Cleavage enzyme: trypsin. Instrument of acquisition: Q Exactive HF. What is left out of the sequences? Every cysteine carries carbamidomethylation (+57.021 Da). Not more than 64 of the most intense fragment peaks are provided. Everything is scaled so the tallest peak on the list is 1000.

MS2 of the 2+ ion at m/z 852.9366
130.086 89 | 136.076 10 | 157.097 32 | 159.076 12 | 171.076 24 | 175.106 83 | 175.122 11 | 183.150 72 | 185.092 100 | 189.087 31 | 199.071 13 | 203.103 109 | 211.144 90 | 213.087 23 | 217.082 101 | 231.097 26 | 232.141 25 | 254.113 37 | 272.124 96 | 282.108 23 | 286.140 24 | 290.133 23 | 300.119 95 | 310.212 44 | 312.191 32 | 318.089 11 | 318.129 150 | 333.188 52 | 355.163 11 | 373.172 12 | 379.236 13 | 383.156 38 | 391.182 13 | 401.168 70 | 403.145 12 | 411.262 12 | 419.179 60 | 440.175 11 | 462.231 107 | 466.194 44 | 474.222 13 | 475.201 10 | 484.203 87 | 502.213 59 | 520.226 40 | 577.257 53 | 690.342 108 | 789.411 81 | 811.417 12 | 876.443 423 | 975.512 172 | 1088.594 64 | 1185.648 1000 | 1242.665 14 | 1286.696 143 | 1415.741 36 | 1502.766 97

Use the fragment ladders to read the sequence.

With m/z 852.9366 and charge 2+, the precursor has a neutral mass of 1703.859 Da.

We read the y series from the C-terminus, starting from water plus a proton (19.018):
y2 232.141: +213.123 = a gap that fits G + R, or N + V (order open)
y3 333.188: +101.047 = T
y4 462.231: +129.043 = E
y5 577.257: +115.026 = D
y6 690.342: +113.085 = L/I
y7 789.411: +99.069 = V
y8 876.443: +87.032 = S
y9 975.512: +99.069 = V
y10 1088.594: +113.082 = L/I
y11 1185.648: +97.054 = P
y12 1286.696: +101.048 = T
y13 1415.741: +129.045 = E
y14 1502.766: +87.025 = S
Taking the last y ion from MH+ leaves 202.10 = tentatively T + T

Reading from the N-terminal end, the b series starts at a proton (1.007):
b2 203.103: +202.096 = a gap that fits A + M, or T + T (order open)
b3 290.133: +87.030 = S
b4 419.179: +129.046 = E
b5 520.226: +101.047 = T

Reading, N- to C-terminus: [202.096]SETPLVSVLDET[213.123] (unresolved stretches are given as masses). Read L as L or I.

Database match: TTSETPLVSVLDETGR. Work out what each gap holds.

202.096 Da is TT, whose residues add up to 202.095.
213.123 Da is GR, whose residues add up to 213.123.
Its calculated mass is 1703.858 Da, and the precursor gives 1703.859.

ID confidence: very high
Assigned peaks:
232.141	y2
333.188	y3
462.231	y4
577.257	y5
690.342	y6
789.411	y7
876.443	y8
975.512	y9
1088.594	y10
1185.648	y11
1286.696	y12
1415.741	y13
1502.766	y14
203.103	b2
290.133	b3
419.179	b4
520.226	b5
185.092	b2-H2O
272.124	b3-H2O
401.168	b4-H2O
502.213	b5-H2O
811.417	b8-H2O
175.106	a2
391.182	a4
159.076	int(TG)
171.076	int(TS-H2O)
183.150	int(PL-CO)
189.087	int(TS)
199.071	int(SE-H2O)
211.144	int(PL)
213.087	int(ET-H2O)
217.082	int(SE)
231.097	int(ET)
300.119	int(TSE-H2O)
310.212	int(PLV)
312.191	int(TPL)
318.129	int(TSE)
403.145	int(DETG)
411.262	int(TPLV)